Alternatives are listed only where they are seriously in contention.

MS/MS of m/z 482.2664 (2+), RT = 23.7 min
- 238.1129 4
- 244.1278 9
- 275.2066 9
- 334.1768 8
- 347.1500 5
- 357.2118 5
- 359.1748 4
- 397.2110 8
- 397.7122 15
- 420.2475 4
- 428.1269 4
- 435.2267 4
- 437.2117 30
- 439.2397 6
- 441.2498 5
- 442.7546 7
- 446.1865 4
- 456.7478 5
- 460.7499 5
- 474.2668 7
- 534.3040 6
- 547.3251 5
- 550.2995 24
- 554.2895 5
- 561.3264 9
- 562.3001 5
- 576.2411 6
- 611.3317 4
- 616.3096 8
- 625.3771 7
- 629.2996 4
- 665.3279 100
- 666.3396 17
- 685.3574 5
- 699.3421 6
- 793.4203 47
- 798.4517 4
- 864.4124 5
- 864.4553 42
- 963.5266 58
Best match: VAKDIFDR
Assignment confidence: 99%
Calculated mass: 962.5185 Da
Error: -0.3 ppm
Matched intensity: 63%
Protein: ATP-dependent zinc metalloprotease FtsH (ftsH, A5FGN4)
Position in protein: 87-94
Stretches of unproven order: F6-R8
Peak labels: 665.3279 is y5 | 963.5266 is parent | 793.4203 is y6 | 864.4553 is y7 | 437.2117 is y3 | 550.2995 is y4 | 244.1278 is KD internal | 397.2110 is y6++ | 357.2118 is KDI internal

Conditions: Organism of origin: Flavobacterium johnsoniae. Conditions of this sample: medium: CYE medium. Digestion of the proteins employed trypsin. The mass spectrometer used for acquisition was timsTOF Pro.